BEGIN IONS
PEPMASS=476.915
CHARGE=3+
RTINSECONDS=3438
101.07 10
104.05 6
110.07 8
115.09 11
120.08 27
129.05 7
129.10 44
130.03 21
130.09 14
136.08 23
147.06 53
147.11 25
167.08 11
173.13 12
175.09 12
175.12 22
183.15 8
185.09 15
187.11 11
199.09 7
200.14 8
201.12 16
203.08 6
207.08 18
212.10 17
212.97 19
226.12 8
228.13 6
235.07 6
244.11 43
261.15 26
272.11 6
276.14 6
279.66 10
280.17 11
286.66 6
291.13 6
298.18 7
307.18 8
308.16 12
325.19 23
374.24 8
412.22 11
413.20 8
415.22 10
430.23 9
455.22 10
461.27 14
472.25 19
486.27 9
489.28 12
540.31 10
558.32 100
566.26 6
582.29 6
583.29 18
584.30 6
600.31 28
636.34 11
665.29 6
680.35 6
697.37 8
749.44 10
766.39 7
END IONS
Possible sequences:
* NPLFQPC(pam)PSLNK - confident
Mods: propionamide on C7; Formula: C64H101N17O18S; Theoretical neutral mass: 1427.7231 Da; Matched intensity: 64%; Bond coverage: 10 of 11; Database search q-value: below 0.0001; Residues whose order the peaks leave open: N1-P2
Fragment ions: 101.07 imm. Q | 120.08 imm. F | 129.10 y1-H2O | 130.09 y1-NH3 | 147.11 y1 | 167.08 internal PS-H2O | 173.13 internal SL-CO | 185.09 internal PS | 200.14 internal LN-CO | 201.12 internal SL | 212.10 b2 | 226.12 internal QP | 228.13 internal LN | 244.11 internal PC(pam)-CO | 261.15 y2 | 272.11 internal PC(pam) | 279.66 y5++ | 280.17 internal PSL-H2O | 298.18 internal PSL | 307.18 b3-H2O | 308.16 b3-NH3 | 325.19 b3 | 374.24 y3 | 412.22 internal PSLN | 415.22 y7++ | 455.22 b4-NH3 | 461.27 y4 | 472.25 b4 | 486.27 internal PLFQ | 540.31 y5-H2O | 558.32 y5 | 583.29 b5-NH3 | 600.31 b5 | 697.37 b6

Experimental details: Species sampled: Bos taurus. Sample details: strain: German Holstein; material: kidney cortex and medulla; medium: total mixed ration, 15% crude protein. Digestion was done with trypsin. Spectra from Q Exactive HF.